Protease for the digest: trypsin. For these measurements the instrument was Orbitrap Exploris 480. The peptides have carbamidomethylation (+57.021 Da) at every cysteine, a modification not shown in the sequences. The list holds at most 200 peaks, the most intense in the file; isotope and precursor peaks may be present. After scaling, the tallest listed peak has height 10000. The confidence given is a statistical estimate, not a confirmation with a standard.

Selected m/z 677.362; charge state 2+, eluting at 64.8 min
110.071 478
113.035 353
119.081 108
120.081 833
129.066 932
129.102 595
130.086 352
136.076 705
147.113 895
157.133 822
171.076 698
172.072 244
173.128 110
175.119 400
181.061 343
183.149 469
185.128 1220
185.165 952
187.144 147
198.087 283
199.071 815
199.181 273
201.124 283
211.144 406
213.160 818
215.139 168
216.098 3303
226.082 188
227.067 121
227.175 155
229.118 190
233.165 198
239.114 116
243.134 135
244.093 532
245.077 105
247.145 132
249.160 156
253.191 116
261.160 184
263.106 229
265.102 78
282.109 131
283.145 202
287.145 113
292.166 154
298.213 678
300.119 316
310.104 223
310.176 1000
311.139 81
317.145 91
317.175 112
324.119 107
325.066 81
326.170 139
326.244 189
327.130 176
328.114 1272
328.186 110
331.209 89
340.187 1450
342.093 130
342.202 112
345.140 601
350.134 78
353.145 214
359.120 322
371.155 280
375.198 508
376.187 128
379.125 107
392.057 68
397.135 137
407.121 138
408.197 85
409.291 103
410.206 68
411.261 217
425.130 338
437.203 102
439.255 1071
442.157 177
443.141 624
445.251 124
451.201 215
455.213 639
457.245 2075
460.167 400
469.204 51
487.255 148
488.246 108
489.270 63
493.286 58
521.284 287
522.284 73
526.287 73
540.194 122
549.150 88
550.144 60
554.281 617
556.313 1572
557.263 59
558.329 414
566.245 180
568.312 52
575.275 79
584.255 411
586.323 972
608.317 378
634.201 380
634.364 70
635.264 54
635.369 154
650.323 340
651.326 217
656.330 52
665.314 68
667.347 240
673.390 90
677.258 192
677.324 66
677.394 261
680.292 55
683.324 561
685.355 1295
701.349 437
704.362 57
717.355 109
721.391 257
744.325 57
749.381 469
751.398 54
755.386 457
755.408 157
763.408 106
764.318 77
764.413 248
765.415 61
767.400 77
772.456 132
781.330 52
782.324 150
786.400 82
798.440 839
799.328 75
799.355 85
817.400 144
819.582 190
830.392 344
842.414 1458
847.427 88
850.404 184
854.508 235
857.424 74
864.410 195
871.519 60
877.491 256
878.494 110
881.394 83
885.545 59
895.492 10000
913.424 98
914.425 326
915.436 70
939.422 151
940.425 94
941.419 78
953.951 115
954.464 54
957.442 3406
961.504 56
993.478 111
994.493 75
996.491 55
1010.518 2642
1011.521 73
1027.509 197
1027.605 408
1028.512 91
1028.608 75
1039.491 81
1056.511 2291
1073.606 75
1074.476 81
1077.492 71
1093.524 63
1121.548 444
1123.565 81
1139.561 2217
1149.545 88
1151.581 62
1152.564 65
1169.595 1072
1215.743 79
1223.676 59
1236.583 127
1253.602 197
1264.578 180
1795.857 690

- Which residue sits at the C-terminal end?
  The residue is arginine (R).

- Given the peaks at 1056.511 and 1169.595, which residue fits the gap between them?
  The interval measures 113.084 and matches leucine or isoleucine (L/I), residue mass 113.084.

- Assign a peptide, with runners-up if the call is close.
    ALLVDSFYNGVR (prob. 99%)

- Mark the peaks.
  m/z 120.081: immonium F
m/z 136.076: immonium Y
m/z 157.133: a2
m/z 175.119: y1
m/z 185.128: b2
m/z 298.213: b3
m/z 331.209: y3
m/z 445.251: y4
m/z 608.317: y5
m/z 755.386: y6
m/z 842.414: y7
m/z 957.442: y8
m/z 1039.491: y9-17
m/z 1056.511: y9
m/z 1151.581: y10-18
m/z 1152.564: y10-17
m/z 1169.595: y10
Another precursor seems to contribute: TNEDPLEVFYK/2 at m/z 677.83, with y1 147.113, b2 216.098, y2 310.176, b3 345.140, y3 457.245, b4 460.167, y4 556.313, y5 685.355, y6 798.440, y7 895.492, y8 1010.518, y9 1139.561, y10 1253.602